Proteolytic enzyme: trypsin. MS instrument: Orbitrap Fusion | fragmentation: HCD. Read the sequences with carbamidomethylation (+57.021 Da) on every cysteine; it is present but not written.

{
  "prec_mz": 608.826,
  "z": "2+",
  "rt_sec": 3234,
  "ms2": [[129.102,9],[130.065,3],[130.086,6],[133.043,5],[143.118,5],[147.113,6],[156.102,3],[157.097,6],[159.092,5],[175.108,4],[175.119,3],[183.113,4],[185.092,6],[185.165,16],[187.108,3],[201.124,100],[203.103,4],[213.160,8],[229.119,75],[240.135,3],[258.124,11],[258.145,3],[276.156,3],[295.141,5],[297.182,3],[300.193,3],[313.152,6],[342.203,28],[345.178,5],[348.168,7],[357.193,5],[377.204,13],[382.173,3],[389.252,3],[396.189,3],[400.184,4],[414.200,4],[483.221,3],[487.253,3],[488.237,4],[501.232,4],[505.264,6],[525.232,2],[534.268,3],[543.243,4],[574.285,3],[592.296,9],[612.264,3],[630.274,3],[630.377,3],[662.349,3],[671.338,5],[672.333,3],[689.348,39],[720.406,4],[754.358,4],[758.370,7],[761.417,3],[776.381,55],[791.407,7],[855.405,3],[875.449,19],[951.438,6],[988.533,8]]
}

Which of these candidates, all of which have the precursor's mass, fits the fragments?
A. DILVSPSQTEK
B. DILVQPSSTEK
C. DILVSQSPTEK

Answer: A (DILVSPSQTEK). b and y ions matched: 12 for A, 8 for B and 10 for C.

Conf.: 99%
Fragment assignments:
  129.102 y1-H2O
  130.086 y1-NH3
  147.113 y1
  157.097 internal SP-CO
  185.092 internal SP
  185.165 internal LV-CO
  187.108 internal VS
  201.124 a2
  213.160 internal LV
  229.119 b2
  258.145 y2-H2O
  276.156 y2
  295.141 internal PSQ-H2O
  300.193 internal LVS
  313.152 internal PSQ
  342.203 b3
  345.178 y6++
  377.204 y3
  400.184 internal SPSQ
  414.200 internal PSQT
  487.253 y4-H2O
  488.237 y4-NH3
  505.264 y4
  543.243 internal PSQTE
  574.285 y5-H2O
  592.296 y5
  671.338 y6-H2O
  689.348 y6
  758.370 y7-H2O
  776.381 y7
  875.449 y8
  988.533 y9